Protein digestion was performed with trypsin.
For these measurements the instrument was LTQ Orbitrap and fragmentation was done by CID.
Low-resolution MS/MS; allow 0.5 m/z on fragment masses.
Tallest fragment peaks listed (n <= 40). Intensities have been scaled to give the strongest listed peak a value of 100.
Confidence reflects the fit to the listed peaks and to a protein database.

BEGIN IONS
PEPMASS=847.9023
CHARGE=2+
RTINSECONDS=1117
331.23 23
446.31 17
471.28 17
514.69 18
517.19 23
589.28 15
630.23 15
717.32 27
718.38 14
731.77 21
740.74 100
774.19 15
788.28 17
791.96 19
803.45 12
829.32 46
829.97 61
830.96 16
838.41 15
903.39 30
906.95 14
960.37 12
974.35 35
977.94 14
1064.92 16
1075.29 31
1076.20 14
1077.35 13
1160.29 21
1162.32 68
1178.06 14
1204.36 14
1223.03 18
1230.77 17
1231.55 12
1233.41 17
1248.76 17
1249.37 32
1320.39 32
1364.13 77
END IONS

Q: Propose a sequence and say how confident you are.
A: TIC(cam)SASTADASIADPSK
Probability: 99%

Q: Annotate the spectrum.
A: y3 = 331.23, y4 = 446.31, y5 = 517.19, y6 = 630.23, y7 = 717.32, y8 = 788.28, y9 = 903.39, y10 = 974.35, y11 = 1075.29, y12 = 1162.32, y13 = 1233.41, y14 = 1320.39, y15 2+ = 740.74, b8 = 791.96, b13 = 1249.37, b8-H2O = 774.19, b10-H2O = 960.37, b12-H2O = 1160.29, y7 isotope = 718.38, y11 isotope = 1076.20

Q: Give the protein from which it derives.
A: Large ribosomal subunit protein uL18 (rplR, B2UQM6), residues 51 to 67.

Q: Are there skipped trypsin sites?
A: It has none.